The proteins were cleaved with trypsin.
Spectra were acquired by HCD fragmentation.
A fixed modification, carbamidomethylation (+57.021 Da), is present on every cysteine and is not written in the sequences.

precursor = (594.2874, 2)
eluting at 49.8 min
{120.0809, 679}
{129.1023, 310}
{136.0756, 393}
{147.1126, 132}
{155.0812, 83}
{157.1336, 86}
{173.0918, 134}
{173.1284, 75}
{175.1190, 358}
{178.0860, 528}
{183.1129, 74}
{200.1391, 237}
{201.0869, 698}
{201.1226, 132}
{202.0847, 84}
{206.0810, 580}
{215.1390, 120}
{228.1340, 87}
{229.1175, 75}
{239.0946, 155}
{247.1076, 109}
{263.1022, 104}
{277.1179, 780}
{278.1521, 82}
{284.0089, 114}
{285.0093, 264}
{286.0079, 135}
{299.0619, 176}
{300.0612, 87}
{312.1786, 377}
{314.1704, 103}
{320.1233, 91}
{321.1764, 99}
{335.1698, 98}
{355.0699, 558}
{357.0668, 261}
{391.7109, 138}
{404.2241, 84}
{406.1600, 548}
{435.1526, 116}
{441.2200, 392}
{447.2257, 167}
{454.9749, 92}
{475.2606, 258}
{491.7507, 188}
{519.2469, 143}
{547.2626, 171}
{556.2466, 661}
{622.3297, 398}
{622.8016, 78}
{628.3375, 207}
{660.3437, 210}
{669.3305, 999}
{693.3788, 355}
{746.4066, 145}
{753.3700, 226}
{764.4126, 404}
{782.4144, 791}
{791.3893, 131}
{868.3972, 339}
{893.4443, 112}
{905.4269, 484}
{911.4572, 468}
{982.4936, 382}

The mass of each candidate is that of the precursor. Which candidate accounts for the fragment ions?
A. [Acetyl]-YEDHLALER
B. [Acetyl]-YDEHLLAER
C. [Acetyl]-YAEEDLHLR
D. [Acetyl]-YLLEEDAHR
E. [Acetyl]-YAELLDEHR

Answer: E
The b and y ion matches total 4 for A, 4 for B, 9 for C, 5 for D and 15 for E.

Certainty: 0.99
Peak labels: 669.3305: y5; 782.4144: y6; 277.1179: b2; 201.0869: internal AE; 556.2466: y4; 206.0810: b1; 406.1600: b3; 178.0860: a1; 911.4572: y7; 136.0756: Y immonium; 441.2200: y3; 982.4936: y8; 312.1786: y2; 175.1190: y1; 491.7507: y8^2; 447.2257: y7-H2O^2; 519.2469: b4; 391.7109: y6^2; 173.0918: internal AE-CO; 201.1226: internal LD-CO; 893.4443: y7-H2O; 314.1704: internal AEL; 335.1698: y5^2; 229.1175: internal LD